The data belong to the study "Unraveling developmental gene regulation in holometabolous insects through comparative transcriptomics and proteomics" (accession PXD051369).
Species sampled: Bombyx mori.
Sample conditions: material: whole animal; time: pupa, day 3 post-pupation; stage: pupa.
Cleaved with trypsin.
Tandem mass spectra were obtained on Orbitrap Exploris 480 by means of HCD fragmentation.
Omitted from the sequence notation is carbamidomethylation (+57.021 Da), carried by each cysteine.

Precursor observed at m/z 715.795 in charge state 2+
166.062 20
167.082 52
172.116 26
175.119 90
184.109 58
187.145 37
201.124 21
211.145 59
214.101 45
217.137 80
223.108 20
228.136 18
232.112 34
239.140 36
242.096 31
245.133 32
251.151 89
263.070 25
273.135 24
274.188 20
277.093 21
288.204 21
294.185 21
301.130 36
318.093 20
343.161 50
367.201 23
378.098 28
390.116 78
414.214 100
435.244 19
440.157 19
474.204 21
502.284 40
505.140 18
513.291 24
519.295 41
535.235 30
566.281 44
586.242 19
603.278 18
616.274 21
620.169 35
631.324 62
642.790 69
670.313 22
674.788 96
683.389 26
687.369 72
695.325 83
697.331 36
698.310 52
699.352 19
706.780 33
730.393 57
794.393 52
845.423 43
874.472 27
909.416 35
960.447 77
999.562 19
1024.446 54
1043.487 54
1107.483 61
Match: QMM(ox)DDVEMM(ox)IR
Chance of being right: 80%
Alternative assignments: QMM(ox)DDVEM(ox)MIR (prob. 15%)
Same sequence; the site is what is uncertain.
Neutral mass: 1429.575 Da
Annotation (best match): 175.119 -> y1+, 288.204 -> y2+, 435.244 -> y3+, 566.281 -> y4+, 695.325 -> y5+, 794.393 -> y6+, 909.416 -> y7+, 1024.446 -> y8+, 586.242 -> y9++, 502.284 -> y4-CH4SO+, 631.324 -> y5-CH4SO+, 730.393 -> y6-CH4SO+, 845.423 -> y7-CH4SO+, 960.447 -> y8-CH4SO+, 1107.483 -> y9-CH4SO+, 242.096 -> b2-H2O+, 390.116 -> b3-NH3+, 505.140 -> b4-NH3+, 620.169 -> b5-NH3+, 232.112 -> a2+, 378.098 -> int(M(ox)DD)